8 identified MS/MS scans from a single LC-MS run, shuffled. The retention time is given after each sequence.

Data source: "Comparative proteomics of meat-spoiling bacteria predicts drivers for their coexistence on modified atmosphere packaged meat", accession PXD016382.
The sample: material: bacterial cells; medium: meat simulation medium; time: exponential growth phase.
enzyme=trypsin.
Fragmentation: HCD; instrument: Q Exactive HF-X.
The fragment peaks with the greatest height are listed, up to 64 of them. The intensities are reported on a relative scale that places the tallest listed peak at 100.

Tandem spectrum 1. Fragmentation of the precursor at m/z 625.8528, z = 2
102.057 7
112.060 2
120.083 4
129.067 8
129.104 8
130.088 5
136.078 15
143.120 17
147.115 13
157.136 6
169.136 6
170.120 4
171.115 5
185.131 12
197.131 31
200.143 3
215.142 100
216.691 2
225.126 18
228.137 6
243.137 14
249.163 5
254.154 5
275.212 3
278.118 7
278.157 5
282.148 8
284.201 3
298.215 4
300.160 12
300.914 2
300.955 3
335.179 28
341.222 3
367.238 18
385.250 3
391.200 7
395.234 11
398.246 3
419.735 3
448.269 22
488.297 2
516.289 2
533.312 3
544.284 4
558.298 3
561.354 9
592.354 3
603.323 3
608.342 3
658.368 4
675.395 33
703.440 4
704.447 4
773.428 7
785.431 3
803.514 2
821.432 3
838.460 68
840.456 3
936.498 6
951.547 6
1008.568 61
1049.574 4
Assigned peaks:
ion	m/z
y1 +K	147.12
y2 +M	278.16
y3 +G	335.18
y4 +L	448.27
y5 +I	561.35
y6 +N	675.40
y7 +Y	838.46
y7++	419.74
y8 +L	951.55
y9 +G	1008.57
b2 +EI	243.14
b3 +G	300.16
y1-H2O	129.10
y1-NH3	130.09
y6-NH3	658.37
y7-NH3	821.43
b2-H2O	225.13
b3-H2O	282.15
b4-H2O	395.23
b5-H2O	558.30
b7-H2O	785.43
a1	102.06
a2	215.14
internal-IG-CO	143.12
internal-IG	171.12
internal-NI-CO	200.14
internal-NI	228.14
internal-YN	278.12
internal-IGL	284.20
internal-NIL	341.22
internal-LYN	391.20
internal-NILG	398.25
imm. Y	136.08
Candidate sequences:
1. EIGLYNILGMK 0.99
Eluted at 60.7 min

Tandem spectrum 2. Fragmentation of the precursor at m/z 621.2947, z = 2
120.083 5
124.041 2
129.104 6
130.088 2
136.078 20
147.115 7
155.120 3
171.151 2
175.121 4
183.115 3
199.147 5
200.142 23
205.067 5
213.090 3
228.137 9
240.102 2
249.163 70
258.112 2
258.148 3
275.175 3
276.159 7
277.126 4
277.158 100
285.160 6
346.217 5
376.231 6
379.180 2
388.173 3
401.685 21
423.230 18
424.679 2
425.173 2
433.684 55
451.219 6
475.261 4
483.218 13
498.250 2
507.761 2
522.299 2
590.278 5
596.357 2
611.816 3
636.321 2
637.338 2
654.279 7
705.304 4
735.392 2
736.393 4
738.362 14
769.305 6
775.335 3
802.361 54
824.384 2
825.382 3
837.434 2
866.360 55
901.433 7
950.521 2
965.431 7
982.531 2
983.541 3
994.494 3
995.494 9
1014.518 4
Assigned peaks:
ion	m/z
y1 +R	175.12
y3 +GM(+15.99)	379.18
y5 +QM(+15.99)	654.28
y6 +D	769.31
y7 +P	866.36
y7++	433.68
y8 +V	965.43
y8++	483.22
b2 +LY	277.16
b3 +V	376.23
y5-CH4SO	590.28
y6-CH4SO	705.30
y7-CH4SO	802.36
y7-CH4SO++	401.69
y7-H2O++	424.68
y7-NH3++	425.17
y8-CH4SO	901.43
y8-CH4SO++	451.22
a2	249.16
internal-M(+15.99)G	205.07
internal-PD	213.09
imm. Y	136.08
Candidate sequences:
1. LYVPDQM(+15.99)GM(+15.99)R 0.99
Eluted at 34.6 min

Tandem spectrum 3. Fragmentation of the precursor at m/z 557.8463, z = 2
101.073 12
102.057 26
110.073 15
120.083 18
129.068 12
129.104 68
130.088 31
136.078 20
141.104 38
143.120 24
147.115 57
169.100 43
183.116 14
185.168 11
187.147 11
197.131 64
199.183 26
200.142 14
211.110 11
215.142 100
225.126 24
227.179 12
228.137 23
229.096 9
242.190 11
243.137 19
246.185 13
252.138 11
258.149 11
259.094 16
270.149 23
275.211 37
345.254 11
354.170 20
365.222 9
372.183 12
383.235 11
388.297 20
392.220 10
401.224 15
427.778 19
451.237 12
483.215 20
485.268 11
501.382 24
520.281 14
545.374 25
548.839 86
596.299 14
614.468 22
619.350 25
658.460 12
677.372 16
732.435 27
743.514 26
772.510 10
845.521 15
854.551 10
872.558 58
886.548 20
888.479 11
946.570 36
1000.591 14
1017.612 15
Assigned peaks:
ion	m/z
y1 +K	147.12
y2 +K	275.21
y3 +I	388.30
y4 +L	501.38
y5 +L	614.47
y6 +E	743.51
y7 +E	872.56
b2 +EI	243.14
b3 +E	372.18
y1-H2O	129.10
y1-NH3	130.09
y7-H2O	854.55
y7-H2O++	427.78
b2-H2O	225.13
b3-H2O	354.17
b4-H2O	483.22
b5-H2O	596.30
a1	102.06
a2	215.14
precursor-H2O++	548.84
internal-LL-CO	199.18
internal-LL	227.18
internal-IK	242.19
internal-EE	259.09
internal-IEEL	485.27
Candidate sequences:
1. EIEELLIKK 0.99
Probably mixed in: INNNISIVVK [z=2] - b2 228.14, y2 246.19, y3 345.25, y5 545.37, y6 658.46, y8 886.55, y9 1000.59
Eluted at 43.4 min

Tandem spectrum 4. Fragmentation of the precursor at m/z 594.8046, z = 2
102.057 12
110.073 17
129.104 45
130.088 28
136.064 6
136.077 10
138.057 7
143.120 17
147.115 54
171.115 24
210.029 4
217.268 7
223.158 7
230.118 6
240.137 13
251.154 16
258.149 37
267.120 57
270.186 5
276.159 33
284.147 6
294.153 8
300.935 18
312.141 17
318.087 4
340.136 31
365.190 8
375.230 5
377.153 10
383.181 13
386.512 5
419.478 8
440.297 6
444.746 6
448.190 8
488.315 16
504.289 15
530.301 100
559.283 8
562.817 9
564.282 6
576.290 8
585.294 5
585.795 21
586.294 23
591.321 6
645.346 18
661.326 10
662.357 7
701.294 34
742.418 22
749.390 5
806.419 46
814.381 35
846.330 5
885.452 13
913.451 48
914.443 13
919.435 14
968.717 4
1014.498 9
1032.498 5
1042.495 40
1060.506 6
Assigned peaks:
ion	m/z
y1 +K	147.12
y2 +E	276.16
y3 +V	375.23
y4 +L	488.32
y7++ +RED	444.75
b6	701.29
b7 +L	814.38
b8 +V	913.45
b9 +E	1042.50
y1-H2O	129.10
y1-NH3	130.09
y2-H2O	258.15
a8	885.45
a9	1014.50
precursor-H2O++	585.80
precursor-NH3++	586.29
imm. E	102.06
Candidate sequences:
1. NADREDLVEK 0.98
Eluted at 26.1 min

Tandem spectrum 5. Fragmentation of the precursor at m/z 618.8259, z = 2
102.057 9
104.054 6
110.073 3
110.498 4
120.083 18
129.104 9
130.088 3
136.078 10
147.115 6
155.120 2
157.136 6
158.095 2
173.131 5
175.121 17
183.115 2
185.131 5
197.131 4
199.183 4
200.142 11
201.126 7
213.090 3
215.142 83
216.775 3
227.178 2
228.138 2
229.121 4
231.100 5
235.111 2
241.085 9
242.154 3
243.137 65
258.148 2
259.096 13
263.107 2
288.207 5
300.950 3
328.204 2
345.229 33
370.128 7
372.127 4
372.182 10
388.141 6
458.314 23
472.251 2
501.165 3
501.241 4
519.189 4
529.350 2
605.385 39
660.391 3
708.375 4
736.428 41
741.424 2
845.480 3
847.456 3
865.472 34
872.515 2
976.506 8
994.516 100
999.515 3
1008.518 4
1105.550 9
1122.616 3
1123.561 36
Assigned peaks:
ion	m/z
y1 +R	175.12
y2 +L	288.21
y3 +G	345.23
y4 +L	458.31
y5 +F	605.39
y6 +M	736.43
y7 +E	865.47
y8 +E	994.52
y9 +E	1123.56
b2 +IE	243.14
b3 +E	372.18
y1-NH3	158.10
y3-NH3	328.20
y7-H2O	847.46
y8-H2O	976.51
y9-H2O	1105.55
a2	215.14
internal-EE-CO	231.10
internal-EE-H2O	241.09
internal-EE	259.10
internal-EEE-H2O	370.13
internal-EEE	388.14
imm. E	102.06
imm. M	104.05
imm. F	120.08
Candidate sequences:
1. IEEEMFLGLR 0.99
Eluted at 55.4 min

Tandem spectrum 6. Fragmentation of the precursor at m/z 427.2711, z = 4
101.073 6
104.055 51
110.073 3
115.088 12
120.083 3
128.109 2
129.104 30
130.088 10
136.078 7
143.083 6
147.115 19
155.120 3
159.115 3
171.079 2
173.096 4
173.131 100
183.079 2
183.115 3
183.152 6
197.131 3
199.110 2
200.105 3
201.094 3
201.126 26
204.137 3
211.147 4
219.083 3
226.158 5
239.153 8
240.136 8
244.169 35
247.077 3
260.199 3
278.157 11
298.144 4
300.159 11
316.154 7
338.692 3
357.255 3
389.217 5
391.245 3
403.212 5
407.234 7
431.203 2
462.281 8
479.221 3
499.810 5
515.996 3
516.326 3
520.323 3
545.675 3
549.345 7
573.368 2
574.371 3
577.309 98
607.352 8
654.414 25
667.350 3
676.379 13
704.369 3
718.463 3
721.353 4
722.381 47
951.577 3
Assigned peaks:
ion	m/z
y1 +K	147.12
y2 +I	260.20
y3 +P	357.26
y9++	499.81
y10++ +V	549.35
y12++ +PI	654.41
y13++ +K	718.46
y15+++ +AQ	545.68
b2 +AA	143.08
b9	951.58
y1-H2O	129.10
y1-NH3	130.09
b5-NH3++	240.14
a2	115.09
imm. Q	101.07
Candidate sequences:
1. AAQKPIVSRPITSPIK 0.99
Eluted at 35.2 min

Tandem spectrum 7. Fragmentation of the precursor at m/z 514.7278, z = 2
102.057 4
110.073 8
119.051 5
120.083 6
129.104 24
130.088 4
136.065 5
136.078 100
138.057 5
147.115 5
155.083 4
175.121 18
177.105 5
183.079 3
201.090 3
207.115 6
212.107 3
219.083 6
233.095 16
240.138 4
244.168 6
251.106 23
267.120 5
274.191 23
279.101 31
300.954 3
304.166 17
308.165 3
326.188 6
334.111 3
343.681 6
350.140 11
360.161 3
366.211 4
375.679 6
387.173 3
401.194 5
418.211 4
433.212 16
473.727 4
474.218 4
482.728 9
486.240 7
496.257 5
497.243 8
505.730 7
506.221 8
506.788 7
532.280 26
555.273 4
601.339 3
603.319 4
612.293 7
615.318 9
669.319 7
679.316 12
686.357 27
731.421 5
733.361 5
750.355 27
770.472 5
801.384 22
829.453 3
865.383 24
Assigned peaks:
ion	m/z
y1 +R	175.12
y2 +E	304.17
y3 +E	433.21
y4 +V	532.28
y5 +M(+15.99)	679.32
y6 +A	750.36
y6++	375.68
y7 +D	865.38
b2 +YD	279.10
b3 +A	350.14
y5-CH4SO	615.32
y6-CH4SO	686.36
y6-CH4SO++	343.68
y7-CH4SO	801.38
a2	251.11
precursor-CH4SO++	482.73
internal-AM(+15.99)	219.08
internal-DAM(+15.99)	334.11
imm. E	102.06
imm. Y	136.08
Candidate sequences:
1. YDAM(+15.99)VEER 0.99
Eluted at 27.0 min

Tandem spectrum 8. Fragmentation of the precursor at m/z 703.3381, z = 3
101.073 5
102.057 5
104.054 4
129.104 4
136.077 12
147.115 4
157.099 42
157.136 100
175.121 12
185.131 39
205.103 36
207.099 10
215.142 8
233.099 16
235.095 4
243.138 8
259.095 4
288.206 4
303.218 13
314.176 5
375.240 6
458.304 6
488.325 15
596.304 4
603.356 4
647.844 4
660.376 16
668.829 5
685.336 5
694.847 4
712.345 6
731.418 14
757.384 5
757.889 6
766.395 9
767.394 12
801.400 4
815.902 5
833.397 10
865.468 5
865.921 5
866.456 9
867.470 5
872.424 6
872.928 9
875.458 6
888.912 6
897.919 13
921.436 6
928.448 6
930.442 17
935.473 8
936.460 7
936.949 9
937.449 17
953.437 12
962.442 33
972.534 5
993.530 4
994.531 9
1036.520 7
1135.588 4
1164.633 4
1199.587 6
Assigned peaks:
ion	m/z
y1 +R	175.12
y2 +L	288.21
y3 +S	375.24
y4 +L	488.33
y5 +D	603.36
y6 +G	660.38
y7 +A	731.42
y9 +GM(+15.99)	935.47
y10 +T	1036.52
y11 +Y	1199.59
y12++ +H	668.83
y13++ +S	712.35
y15++ +NQ	833.40
y16++ +E	897.92
y17++ +E	962.44
b2 +AI	185.13
b3 +E	314.18
y11-CH4SO	1135.59
y15-CH4SO++	801.40
y16-CH4SO++	865.92
y16-H2O++	888.91
y17-CH4SO++	930.44
y17-H2O++	953.44
a2	157.14
internal-IE-CO	215.14
internal-IE	243.14
internal-EE	259.10
imm. Q	101.07
imm. E	102.06
imm. M	104.05
imm. Y	136.08
Candidate sequences:
1. AIEENQSHYTGM(+15.99)AGDLSLR 0.99
Eluted at 39.0 min